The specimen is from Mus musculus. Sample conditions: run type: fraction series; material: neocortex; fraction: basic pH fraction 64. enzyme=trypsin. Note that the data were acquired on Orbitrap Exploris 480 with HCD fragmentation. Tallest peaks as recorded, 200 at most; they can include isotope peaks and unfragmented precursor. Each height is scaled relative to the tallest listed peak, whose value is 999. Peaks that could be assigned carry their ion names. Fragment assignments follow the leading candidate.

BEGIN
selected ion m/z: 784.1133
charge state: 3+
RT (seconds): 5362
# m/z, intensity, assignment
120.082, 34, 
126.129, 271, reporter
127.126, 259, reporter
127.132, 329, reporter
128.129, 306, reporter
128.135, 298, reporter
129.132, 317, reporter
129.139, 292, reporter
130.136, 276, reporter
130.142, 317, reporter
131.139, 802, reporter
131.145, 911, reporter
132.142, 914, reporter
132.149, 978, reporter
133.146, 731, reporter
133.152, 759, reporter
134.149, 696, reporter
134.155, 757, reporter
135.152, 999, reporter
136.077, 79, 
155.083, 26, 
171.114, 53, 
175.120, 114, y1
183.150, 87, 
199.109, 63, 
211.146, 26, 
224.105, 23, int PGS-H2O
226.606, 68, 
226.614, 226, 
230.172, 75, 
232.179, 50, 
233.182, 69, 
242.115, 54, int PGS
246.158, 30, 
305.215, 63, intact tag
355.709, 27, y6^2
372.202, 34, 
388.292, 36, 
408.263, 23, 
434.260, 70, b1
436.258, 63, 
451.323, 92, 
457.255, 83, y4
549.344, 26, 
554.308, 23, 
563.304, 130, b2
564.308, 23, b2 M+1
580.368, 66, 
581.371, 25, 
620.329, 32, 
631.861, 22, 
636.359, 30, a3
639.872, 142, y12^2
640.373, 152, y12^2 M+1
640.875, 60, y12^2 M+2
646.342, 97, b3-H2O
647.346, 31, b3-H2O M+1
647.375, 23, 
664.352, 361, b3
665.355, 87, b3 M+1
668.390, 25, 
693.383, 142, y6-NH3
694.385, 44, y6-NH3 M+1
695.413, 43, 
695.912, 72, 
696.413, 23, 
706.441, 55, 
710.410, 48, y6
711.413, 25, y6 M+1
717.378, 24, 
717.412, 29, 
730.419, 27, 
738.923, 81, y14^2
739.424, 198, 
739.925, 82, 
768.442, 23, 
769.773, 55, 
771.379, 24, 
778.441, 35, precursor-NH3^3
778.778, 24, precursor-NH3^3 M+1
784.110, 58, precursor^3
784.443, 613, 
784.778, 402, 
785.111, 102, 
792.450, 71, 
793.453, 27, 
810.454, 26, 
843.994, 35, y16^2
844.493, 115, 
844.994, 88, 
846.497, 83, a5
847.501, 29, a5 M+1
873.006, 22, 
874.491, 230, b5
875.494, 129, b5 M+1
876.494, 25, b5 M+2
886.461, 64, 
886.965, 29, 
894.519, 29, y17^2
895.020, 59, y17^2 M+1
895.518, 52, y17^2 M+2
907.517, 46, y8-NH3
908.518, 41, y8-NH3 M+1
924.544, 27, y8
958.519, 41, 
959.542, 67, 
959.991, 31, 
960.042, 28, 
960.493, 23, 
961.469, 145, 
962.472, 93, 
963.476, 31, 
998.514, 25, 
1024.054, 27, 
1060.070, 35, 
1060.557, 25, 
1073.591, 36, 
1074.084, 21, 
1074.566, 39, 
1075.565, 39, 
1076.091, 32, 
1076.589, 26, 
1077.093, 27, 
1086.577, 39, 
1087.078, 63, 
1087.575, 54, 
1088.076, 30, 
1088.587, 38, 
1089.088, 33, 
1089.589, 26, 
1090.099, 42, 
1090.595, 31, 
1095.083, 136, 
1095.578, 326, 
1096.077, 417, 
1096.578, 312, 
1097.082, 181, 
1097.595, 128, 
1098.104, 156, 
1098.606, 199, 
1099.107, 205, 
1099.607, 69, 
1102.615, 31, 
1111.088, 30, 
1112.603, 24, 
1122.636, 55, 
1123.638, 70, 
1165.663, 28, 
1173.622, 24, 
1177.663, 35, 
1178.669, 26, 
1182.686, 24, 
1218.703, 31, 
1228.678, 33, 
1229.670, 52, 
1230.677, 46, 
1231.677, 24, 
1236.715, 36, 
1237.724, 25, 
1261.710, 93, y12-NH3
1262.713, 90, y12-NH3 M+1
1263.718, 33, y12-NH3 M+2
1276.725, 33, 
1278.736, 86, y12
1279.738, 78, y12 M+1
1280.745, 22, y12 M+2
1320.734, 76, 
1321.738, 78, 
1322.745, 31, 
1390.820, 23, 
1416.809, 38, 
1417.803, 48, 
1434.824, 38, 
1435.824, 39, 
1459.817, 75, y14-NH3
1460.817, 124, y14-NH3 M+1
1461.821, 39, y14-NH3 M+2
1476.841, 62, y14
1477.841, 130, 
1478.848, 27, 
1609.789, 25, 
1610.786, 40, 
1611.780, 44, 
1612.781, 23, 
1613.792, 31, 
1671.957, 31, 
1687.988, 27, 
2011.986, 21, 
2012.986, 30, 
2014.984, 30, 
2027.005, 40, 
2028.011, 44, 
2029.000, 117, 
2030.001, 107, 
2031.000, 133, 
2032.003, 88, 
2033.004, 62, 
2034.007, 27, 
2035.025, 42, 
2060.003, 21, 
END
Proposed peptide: [TMTpro]-EETPIPTPGSITIPRPQGR (0.99)
Modifications: a TMTpro tag on the N-terminus; Theoretical neutral mass: 2349.2977 Da; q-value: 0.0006